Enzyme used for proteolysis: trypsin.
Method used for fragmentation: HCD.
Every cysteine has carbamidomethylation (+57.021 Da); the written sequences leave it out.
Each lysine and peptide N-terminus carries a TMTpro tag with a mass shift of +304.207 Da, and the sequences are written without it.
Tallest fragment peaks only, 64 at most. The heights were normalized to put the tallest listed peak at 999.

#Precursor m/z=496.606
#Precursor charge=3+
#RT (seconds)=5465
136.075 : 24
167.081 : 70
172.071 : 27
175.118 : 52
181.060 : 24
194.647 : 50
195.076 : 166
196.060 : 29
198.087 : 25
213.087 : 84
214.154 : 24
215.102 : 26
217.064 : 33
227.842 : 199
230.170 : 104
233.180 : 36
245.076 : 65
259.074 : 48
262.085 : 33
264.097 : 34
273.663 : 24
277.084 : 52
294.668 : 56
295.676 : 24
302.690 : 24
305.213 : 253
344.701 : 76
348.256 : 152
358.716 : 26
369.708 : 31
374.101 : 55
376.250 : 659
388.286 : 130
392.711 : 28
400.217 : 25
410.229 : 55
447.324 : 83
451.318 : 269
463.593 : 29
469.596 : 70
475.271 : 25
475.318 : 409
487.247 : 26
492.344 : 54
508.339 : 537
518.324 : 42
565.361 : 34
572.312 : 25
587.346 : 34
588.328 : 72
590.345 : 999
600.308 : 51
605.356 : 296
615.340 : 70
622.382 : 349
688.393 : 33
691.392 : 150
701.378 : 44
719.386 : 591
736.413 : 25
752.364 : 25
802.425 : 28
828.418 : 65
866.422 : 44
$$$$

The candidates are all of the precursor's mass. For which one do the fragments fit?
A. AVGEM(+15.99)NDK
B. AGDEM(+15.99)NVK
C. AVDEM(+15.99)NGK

The answer is AVDEM(+15.99)NGK, option C.

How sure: 99%
Peak assignments:
590.345 → b3
376.250 → b1
719.386 → b4
508.339 → y2
475.318 → b2
622.382 → y3
605.356 → y3-NH3
451.318 → y1
305.213 → cleaved tag
348.256 → a1
691.392 → a4
447.324 → a2
245.076 → internal DE
277.084 → internal EM(+15.99)
259.074 → internal EM(+15.99)-H2O
701.378 → b4-H2O
866.422 → b5
262.085 → internal M(+15.99)N
802.425 → b5-CH4SO
172.071 → internal NG
215.102 → internal VD
475.271 → precursor-CH4SO 3+